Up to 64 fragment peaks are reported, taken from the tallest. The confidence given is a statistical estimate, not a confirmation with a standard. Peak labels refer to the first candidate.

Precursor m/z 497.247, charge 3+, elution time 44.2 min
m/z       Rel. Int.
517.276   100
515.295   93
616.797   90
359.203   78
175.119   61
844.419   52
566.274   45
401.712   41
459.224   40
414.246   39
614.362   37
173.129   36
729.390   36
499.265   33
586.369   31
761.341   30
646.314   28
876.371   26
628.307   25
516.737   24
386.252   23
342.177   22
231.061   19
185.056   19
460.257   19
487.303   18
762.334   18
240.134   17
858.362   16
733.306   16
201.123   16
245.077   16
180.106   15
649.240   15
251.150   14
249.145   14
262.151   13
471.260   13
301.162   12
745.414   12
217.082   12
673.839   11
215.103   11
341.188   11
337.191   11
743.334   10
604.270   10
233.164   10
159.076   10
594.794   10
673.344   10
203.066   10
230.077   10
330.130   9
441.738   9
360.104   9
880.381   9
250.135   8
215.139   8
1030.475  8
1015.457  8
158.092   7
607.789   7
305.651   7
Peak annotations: 517.276 -> y5, 515.295 -> b5, 359.203 -> y3, 175.119 -> y1, 844.419 -> b8, 566.274 -> b11 2+, 414.246 -> b4, 614.362 -> b6, 173.129 -> internal SI-CO, 729.390 -> b7, 499.265 -> y5-H2O, 586.369 -> a6, 761.341 -> y7, 646.314 -> y6, 876.371 -> y8, 628.307 -> y6-H2O, 386.252 -> a4, 342.177 -> y3-NH3, 231.061 -> internal DD, 460.257 -> y4, 858.362 -> y8-H2O, 201.123 -> internal SI, 245.077 -> internal DE, 180.106 -> y3 2+, 249.145 -> b5-H2O 2+, 262.151 -> y2, 301.162 -> b3, 217.082 -> internal DE-CO, 215.103 -> internal VD, 743.334 -> y7-H2O, 159.076 -> internal GT, 203.066 -> internal DD-CO, 330.130 -> internal VDD, 360.104 -> internal DDE, 250.135 -> y5-H2O 2+, 215.139 -> internal IT, 1030.475 -> b10, 158.092 -> y1-NH3
Best candidate: RGSITVDDEGTPSR
Match confidence: 99%
Theoretical neutral mass: 1488.7168 Da | Bonds covered: 11 of 13 | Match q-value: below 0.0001 | Taxon: Ruegeria pomeroyi | Observed mass: 1488.719 Da | Order not fixed by the main ion series: R1-S3

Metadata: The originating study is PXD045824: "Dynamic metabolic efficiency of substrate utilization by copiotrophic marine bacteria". Species listed for the study: Alteromonas macleodii and Ruegeria pomeroyi DSS-3. Recorded for this sample: strain: DSS-3; material: cells; medium: acetate. The digestion used trypsin. MS/MS acquired on Orbitrap Fusion.